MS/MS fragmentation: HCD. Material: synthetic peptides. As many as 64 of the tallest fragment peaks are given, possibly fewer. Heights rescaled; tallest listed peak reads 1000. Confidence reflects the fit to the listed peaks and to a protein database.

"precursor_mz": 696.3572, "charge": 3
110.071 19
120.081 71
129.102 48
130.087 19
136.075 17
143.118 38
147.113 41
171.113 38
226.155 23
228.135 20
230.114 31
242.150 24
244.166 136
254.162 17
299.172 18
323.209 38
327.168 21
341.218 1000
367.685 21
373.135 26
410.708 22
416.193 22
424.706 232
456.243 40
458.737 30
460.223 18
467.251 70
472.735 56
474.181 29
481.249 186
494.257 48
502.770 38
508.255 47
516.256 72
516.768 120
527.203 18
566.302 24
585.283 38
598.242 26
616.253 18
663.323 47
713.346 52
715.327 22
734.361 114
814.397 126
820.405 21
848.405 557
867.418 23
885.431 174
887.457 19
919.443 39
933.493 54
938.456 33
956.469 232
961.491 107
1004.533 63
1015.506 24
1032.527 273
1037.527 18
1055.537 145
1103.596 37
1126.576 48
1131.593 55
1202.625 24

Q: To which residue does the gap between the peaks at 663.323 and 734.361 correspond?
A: Measured gap 71.038 versus residue mass 71.037: a match to alanine (A).

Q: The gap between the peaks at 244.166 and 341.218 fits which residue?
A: The spacing comes out at 97.052. That corresponds to proline (P), residue mass 97.053.

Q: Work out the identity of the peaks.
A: 147.113 is y1; 244.166 is y2; 341.218 is y3; 171.113 is y3²⁺; 456.243 is y4; 585.283 is y5; 713.346 is y6; 814.397 is y7; 885.431 is y8; 956.469 is y9; 1055.537 is y10; 1126.576 is y11; 254.162 is b2; 516.256 is b4; 663.323 is b5; 734.361 is b6; 367.685 is b6²⁺; 848.405 is b7; 424.706 is b7²⁺; 961.491 is b8; 481.249 is b8²⁺; 1032.527 is b9; 516.768 is b9²⁺; 1131.593 is b10; 566.302 is b10²⁺; 1202.625 is b11; 129.102 is y1-H2O; 130.087 is y1-NH3; 226.155 is y2-H2O; 323.209 is y3-H2O; 867.418 is y8-H2O; 938.456 is y9-H2O; 1037.527 is y10-H2O; 416.193 is b7-NH3²⁺; 472.735 is b8-NH3²⁺; 1015.506 is b9-NH3; 508.255 is b9-NH3²⁺; 820.405 is a7; 933.493 is a8; 1004.533 is a9; 1103.596 is a10; 228.135 is NL internal; 230.114 is TQ internal; 242.150 is AVA internal; 299.172 is ANL internal; 373.135 is QED internal; 474.181 is TQED internal; 120.081 is immonium F

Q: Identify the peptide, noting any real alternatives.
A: PRFDFANLAVAATQEDPPK (99%)

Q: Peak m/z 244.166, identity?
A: m/z 244.166 corresponds to y2, i.e. the last 2 residues (PK), charge 1+.

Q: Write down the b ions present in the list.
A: b2, b4, b5, b6, b7, b8, b9, b10 and b11.

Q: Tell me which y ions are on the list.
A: y1, y2, y3, y4, y5, y6, y7, y8, y9, y10 and y11.

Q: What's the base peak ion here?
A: The peak at m/z 341.218 is the ion y3, which here means the last 3 residues (PPK), charge 1+.